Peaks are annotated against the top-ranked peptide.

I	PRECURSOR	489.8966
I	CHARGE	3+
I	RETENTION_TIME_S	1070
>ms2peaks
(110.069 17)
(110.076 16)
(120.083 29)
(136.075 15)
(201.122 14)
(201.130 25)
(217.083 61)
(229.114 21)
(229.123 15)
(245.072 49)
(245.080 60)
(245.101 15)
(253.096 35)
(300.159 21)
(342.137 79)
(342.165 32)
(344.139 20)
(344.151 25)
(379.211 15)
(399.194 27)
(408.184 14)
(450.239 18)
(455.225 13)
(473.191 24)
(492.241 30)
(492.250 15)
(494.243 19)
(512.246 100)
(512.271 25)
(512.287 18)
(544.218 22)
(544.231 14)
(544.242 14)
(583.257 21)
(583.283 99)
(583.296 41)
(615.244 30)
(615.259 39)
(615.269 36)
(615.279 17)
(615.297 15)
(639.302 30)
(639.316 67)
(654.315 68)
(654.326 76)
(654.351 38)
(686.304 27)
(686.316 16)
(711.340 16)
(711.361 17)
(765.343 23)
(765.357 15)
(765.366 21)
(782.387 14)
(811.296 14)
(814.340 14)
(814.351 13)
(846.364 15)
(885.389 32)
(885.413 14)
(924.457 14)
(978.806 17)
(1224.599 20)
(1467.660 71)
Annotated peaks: 342.137 y3 +HDA; 455.225 y4 +I; 512.246 y5 +G; 583.283 y6 +A; 654.326 y7 +A; 782.387 y8 +Q; 924.457 y10 +AA; 245.080 b2 +DE; 344.151 b3 +V; 473.191 b4 +E; 544.231 b5 +A; 615.259 b6 +A; 686.304 b7 +A; 814.351 b8 +Q; 885.389 b9 +A; 494.243 y5-H2O; 765.357 y8-NH3; 217.083 a2; 300.159 int(VEA); 379.211 int(AGIH); 110.069 immonium H
First choice: DEVEAAAQAAGIHDA
Confidence in the match: confident, 99%
Other candidates: none
PTMs: none
Calculated mass: 1466.6638 Da
Mass error: +2.9 ppm
Explained intensity: 42%
Protein match: ATP-binding cassette sub-family B member 6 (ABCB6, Q9NP58)
Protein positions: 694-708

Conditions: Taxonomy: Homo sapiens. Experimental condition: run type: fraction series; strain: IHW09090; material: HLA-homozygous B lymphoblastoid cells; medium: RPMI with 15% fetal bovine serum and sodium pyruvate; extract: HLA-DQ-bound peptides (SPVL3 antibody affinity eluate); fraction: RP-HPLC fraction 20. Sample preparation did not include digestion with a protease. Data acquired on TripleTOF 5600.